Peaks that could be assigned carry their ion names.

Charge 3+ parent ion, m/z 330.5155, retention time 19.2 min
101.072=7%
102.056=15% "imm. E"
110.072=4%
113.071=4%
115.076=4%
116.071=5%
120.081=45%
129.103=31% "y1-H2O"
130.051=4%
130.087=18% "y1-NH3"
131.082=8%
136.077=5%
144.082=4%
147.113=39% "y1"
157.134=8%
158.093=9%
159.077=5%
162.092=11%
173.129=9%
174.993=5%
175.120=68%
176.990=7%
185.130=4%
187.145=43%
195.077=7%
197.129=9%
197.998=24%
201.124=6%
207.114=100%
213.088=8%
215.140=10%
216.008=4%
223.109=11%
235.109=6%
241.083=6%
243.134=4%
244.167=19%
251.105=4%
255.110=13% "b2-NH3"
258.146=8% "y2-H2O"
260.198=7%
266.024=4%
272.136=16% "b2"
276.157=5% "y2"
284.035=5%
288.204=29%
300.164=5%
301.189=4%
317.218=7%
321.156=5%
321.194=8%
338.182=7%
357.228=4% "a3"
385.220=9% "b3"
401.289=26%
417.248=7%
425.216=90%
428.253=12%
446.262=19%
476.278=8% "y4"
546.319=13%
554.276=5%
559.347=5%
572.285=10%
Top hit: DRIESLEK
Chance of being right: 0.90
Modified residues: none | Elemental formula: C41H72N12O16 | Calculated mass: 988.5189 Da | Precursor mass error: +5.8 ppm | Protein: Cell division cycle 5-like protein (CDC5L, Q99459) | Protein positions: 687-694 | Residues whose order the peaks leave open: D1-R2, S5-L6

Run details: Derived from Homo sapiens. Sample conditions: strain: U-2 OS; material: cells. Protease for the digest: trypsin. Precursors were fragmented using HCD; instrument: Q Exactive HF.